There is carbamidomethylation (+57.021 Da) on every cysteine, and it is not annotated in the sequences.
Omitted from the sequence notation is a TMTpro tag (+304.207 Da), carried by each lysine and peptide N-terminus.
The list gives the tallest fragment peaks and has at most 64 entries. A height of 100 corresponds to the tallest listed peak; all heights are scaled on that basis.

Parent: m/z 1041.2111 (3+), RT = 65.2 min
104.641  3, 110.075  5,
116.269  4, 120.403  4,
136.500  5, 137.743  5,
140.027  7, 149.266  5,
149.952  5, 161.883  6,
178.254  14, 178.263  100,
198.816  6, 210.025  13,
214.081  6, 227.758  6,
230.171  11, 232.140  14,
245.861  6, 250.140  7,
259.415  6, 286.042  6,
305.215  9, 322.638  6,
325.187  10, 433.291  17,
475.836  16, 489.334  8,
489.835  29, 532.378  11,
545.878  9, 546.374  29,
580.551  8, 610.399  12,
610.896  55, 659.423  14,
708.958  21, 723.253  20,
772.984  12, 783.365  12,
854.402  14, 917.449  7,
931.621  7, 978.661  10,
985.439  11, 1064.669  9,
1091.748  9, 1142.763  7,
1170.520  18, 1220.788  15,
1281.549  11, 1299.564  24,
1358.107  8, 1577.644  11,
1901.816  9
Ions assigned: 232.14 = y2 +GR, 783.37 = y7, 854.40 = y8 +A, 985.44 = y9 +M, 1170.52 = y11 +QG, 1299.56 = y12 +E, 1577.64 = y14 +YD, 1901.82 = y17 +PVQ, 433.29 = b2^2+ +KQ, 978.66 = b3 +L, 489.84 = b3^2+, 1091.75 = b4 +I, 546.37 = b4^2+, 1220.79 = b5 +E, 610.90 = b5^2+, 659.42 = b6^2+ +P, 708.96 = b7^2+ +V, 772.98 = b8^2+ +Q, 1281.55 = y12-18, 325.19 = int. PVQ, 305.22 = cleaved tag
Match: KQLIEPVQYDEQGMAFSTSEGR
Match confidence: 0.99
PTMs: only the fixed ones
Molecular formula: C124[13C]14H219N31[15N]4O44S
Monoisotopic mass: 3120.6047 Da
Cleavages seen: 13 of 21
Measured neutral mass: 3120.611 Da

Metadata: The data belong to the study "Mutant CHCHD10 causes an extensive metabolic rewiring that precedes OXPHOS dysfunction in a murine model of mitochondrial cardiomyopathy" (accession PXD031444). The specimen is from Mus musculus. Conditions of this sample: material: heart. Enzymatic digestion was performed using trypsin. Fragmentation was carried out by HCD, with Orbitrap Fusion Lumos as the instrument.